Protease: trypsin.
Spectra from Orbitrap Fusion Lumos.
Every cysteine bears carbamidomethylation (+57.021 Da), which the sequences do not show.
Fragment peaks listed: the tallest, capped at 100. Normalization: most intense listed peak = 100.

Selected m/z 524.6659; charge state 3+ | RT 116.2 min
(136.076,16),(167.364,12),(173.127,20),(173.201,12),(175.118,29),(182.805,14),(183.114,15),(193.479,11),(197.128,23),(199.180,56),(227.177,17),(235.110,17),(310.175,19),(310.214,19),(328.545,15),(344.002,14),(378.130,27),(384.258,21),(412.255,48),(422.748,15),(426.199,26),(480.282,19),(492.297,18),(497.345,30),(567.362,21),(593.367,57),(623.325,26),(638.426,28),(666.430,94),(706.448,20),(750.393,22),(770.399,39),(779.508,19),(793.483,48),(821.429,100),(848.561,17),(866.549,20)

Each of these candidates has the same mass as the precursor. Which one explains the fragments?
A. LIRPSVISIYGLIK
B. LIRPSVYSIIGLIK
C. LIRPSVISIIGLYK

C fits best.

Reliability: 0.99
Peak annotations:
666.430	b(6)
593.367	y(5)
199.180	a(2)
793.483	y(7)
567.362	b(5)
706.448	y(6)
866.549	b(8)
310.175	y(2)
779.508	b(7)
480.282	y(4)
227.177	b(2)
136.076	Imm-Y